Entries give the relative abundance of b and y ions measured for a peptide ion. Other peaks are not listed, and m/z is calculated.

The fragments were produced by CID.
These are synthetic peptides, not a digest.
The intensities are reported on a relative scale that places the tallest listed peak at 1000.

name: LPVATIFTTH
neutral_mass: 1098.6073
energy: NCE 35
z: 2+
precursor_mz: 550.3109
masses: [156.0768, 211.1441, 257.1244, 310.2125, 358.1721, 381.2496, 445.2425, 482.2973, 493.7689, 505.2405, 595.3813, 618.3246, 719.3723, 742.4498, 790.4094, 843.4974, 889.4778, 944.5452, 986.5306]
heights: [60, 100, 30, 80, 50, 80, 20, 80, 1000, 230, 60, 140, 280, 20, 340, 20, 250, 60, 50]
annotation: ["y1", "b2", "y2", "b3", "y3", "b4", "y8++", "b5", "y9++", "y4", "b6", "y5", "y6", "b7", "y7", "b8", "y8", "b9", "y9"]

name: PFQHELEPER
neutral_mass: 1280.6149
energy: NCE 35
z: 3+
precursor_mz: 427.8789
masses: [175.1190, 201.1108, 245.1284, 255.6266, 304.1616, 320.1479, 322.1741, 373.1870, 376.6899, 386.6954, 401.2143, 441.2112, 455.2249, 489.7376, 510.2459, 519.2542, 530.2569, 554.2589, 592.7884, 639.2885, 643.3409, 752.3726, 772.3835, 881.4152, 909.4424]
heights: [100, 120, 180, 120, 50, 590, 10, 60, 440, 40, 1000, 380, 130, 60, 550, 110, 370, 40, 570, 120, 320, 50, 70, 50, 20]
annotation: ["y1", "y3++", "b2", "b4++", "y2", "b5++", "y5++", "b3", "b6++", "y6++", "y3", "b7++", "y7++", "b8++", "b4", "y8++", "y4", "b9++", "y9++", "b5", "y5", "b6", "y6", "b7", "y7"]

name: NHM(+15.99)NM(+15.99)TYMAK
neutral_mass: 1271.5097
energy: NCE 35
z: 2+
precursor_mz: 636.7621
masses: [218.1499, 252.1091, 349.1904, 399.1445, 512.2537, 579.7407, 613.3014, 874.3798, 924.3339, 1021.4152, 1055.3744, 1126.4115]
heights: [125, 438, 125, 62, 125, 750, 125, 500, 125, 1000, 250, 250]
annotation: ["y2", "b2", "y3", "b3", "y4", "y9++", "y5", "y7", "b7", "y8", "b8", "b9"]